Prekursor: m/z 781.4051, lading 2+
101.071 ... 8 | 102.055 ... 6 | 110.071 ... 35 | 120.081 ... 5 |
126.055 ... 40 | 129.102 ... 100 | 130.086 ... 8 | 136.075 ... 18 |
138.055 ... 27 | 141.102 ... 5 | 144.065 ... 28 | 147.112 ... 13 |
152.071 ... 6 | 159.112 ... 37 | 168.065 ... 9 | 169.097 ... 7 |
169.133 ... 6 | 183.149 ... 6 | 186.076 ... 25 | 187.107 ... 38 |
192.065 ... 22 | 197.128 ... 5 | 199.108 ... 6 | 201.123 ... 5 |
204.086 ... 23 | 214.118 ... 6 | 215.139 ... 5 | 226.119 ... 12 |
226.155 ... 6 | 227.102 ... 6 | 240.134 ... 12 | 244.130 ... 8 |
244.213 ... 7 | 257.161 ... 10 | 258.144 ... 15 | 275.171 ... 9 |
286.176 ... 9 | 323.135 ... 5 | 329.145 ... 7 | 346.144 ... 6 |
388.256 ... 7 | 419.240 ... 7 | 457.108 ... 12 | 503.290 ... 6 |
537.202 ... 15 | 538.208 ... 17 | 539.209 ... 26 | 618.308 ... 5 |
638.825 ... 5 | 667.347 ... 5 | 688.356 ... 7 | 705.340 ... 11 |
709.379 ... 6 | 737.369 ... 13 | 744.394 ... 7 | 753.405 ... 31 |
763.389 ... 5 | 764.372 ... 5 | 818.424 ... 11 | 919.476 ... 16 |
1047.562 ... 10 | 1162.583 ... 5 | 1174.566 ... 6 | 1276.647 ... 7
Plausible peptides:
1. SVVNDKTLSDDLQK (prob. 99%)
PTMs: none
Chemical formula: C65H112N18O26
Explained intensity: 43%
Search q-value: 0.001
Observed mass: 1560.796 Da
Order taken from the database: S1-V2
Explained peaks: 129.102: y1-H2O, 187.107: b2, 159.112: a2, 919.476: y8, 258.144: y2-NH3, 147.112: y1, 705.340: y6, 818.424: y7, 257.161: y2-H2O, 1047.562: y9, 275.171: y2, 286.176: b3, 130.086: y1-NH3, 101.071: imm. Q, 169.097: b2-H2O, 329.145: int VND, 388.256: y3, 688.356: y12(2+), 1276.647: y11, 744.394: b7, 503.290: y4, 1174.566: b11, 618.308: y5, 638.825: y11(2+), 1162.583: y10

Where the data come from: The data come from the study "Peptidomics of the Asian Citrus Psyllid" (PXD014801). Organism(s): Diaphorina citri. Data were acquired on peptides that had not been treated with a protease. Measurements were performed with Orbitrap Fusion Lumos as the instrument.